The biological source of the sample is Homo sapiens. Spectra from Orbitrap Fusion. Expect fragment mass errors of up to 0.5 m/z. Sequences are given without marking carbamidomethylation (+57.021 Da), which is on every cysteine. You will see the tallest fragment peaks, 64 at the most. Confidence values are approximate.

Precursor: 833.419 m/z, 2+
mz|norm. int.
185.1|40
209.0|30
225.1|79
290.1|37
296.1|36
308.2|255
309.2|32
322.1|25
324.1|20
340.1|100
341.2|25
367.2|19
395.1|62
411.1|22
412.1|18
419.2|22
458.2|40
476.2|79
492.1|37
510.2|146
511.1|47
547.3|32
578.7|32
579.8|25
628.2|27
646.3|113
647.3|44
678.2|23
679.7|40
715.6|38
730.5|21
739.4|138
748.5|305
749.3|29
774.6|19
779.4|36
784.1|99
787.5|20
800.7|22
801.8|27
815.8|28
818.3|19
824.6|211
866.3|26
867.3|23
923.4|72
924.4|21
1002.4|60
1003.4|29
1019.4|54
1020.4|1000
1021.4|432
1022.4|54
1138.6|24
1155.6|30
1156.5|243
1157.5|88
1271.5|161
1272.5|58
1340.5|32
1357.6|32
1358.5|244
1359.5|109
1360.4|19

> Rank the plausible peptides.
- VAHSDK(+8.01)PGSTSTASFR(+10.01) - 99%

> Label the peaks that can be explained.
- y1, 185.1
- y3, 419.2
- y6, 678.2
- y7, 779.4
- y8, 866.3
- y9, 923.4
- y10, 1020.4
- y11, 1156.5
- y11^2+, 578.7
- y12, 1271.5
- y13, 1358.5
- y14^2+, 748.5
- y15^2+, 784.1
- b3, 308.2
- b4, 395.1
- b5, 510.2
- b6, 646.3
- y10-H2O, 1002.4
- y11-H2O, 1138.6
- y13-H2O, 1340.5
- y14-H2O^2+, 739.4
- b3-H2O, 290.1
- b5-H2O, 492.1
- b6-H2O, 628.2
- p-H2O^2+, 824.6
- b5 isotope, 511.1
- b6 isotope, 647.3
- y9 isotope, 924.4
- y10 isotope, 1021.4
- y11 isotope, 1157.5
- y12 isotope, 1272.5
- y13 isotope, 1359.5